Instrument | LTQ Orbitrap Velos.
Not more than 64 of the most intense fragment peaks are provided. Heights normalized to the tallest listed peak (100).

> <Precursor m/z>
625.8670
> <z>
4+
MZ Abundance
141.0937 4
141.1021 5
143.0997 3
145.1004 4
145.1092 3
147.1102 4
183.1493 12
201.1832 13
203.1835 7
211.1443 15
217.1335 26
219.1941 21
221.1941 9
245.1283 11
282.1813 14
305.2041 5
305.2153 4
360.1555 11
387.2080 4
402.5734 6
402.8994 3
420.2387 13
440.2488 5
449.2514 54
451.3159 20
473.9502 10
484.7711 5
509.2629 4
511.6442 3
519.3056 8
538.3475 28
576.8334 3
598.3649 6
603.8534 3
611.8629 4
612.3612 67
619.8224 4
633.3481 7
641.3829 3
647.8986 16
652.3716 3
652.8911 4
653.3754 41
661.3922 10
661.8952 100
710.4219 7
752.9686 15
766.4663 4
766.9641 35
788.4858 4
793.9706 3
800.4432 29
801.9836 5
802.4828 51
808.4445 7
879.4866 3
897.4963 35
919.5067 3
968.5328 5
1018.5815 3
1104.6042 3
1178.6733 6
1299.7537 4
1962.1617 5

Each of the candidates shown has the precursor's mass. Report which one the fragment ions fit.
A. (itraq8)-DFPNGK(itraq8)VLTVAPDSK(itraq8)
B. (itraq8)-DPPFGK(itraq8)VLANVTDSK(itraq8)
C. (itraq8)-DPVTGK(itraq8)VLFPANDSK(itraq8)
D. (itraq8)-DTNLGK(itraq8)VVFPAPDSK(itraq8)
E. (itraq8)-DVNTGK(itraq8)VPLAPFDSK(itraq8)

E = (itraq8)-DVNTGK(itraq8)VPLAPFDSK(itraq8).

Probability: 0.99
Peaks accounted for: {"internal-PL-28": 183.1493, "internal-PL": 211.1443, "internal-PF-28": 217.1335, "internal-PF": 245.1283, "internal-PLA": 282.1813, "intact tag": 305.2153, "internal-PFD": 360.1555, "b1": 420.2387, "y5-18^2": 440.2488, "y5^2": 449.2514, "y1": 451.3159, "y6^2": 484.7711, "b2": 519.3056, "y2": 538.3475, "b6-17^2": 603.8534, "b6^2": 612.3612, "b3": 633.3481, "b7-18^2": 652.8911, "y3": 653.3754, "y13^3": 661.3922, "b7^2": 661.8952, "b8^2": 710.4219, "b9^2": 766.9641, "b10-17^2": 793.9706, "y4": 800.4432, "b10^2": 802.4828, "y5-18": 879.4866, "y5": 897.4963, "y6": 968.5328, "y8": 1178.6733}